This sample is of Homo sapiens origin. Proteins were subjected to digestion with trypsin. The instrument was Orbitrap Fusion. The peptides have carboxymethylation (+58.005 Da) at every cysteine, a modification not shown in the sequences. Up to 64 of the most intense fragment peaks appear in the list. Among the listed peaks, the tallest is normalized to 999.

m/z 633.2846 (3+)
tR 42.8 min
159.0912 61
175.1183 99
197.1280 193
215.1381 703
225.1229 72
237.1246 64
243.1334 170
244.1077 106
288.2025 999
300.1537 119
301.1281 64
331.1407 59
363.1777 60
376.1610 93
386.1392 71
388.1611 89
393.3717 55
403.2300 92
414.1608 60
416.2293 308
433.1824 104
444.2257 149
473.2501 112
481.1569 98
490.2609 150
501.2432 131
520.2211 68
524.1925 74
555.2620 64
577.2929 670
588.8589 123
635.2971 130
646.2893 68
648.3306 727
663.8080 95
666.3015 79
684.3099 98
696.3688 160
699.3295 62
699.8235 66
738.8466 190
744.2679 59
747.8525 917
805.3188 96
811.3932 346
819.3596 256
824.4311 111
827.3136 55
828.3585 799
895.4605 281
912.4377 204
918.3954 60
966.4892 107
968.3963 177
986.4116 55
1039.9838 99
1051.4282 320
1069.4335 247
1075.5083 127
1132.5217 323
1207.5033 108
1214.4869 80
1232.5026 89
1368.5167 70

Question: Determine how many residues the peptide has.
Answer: 17 residues long.

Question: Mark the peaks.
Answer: 175.1183 -> y1; 288.2025 -> y2; 403.2300 -> y3; 490.2609 -> y4; 577.2929 -> y5; 648.3306 -> y6; 811.3932 -> y7; 912.4377 -> y8; 1075.5083 -> y9; 1132.5217 -> y10; 635.2971 -> y11++; 663.8080 -> y12++; 699.3295 -> y13++; 747.8525 -> y14++; 828.3585 -> y15++; 243.1334 -> b2; 986.4116 -> b9; 237.1246 -> y4-NH3++; 738.8466 -> y14-H2O++; 819.3596 -> y15-H2O++; 225.1229 -> b2-H2O; 386.1392 -> b3-H2O; 968.3963 -> b9-H2O; 1069.4335 -> b10-H2O; 1232.5026 -> b11-H2O; 215.1381 -> a2; 363.1777 -> int. PAGH

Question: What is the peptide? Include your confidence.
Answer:
1. EICPAGHGYTYASSDIR - high

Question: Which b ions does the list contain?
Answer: b2 and b9.

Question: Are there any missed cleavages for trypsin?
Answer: Missed sites: 0.

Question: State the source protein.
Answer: Latent-transforming growth factor beta-binding protein 2 (LTBP2, Q14767), residues 722 to 738.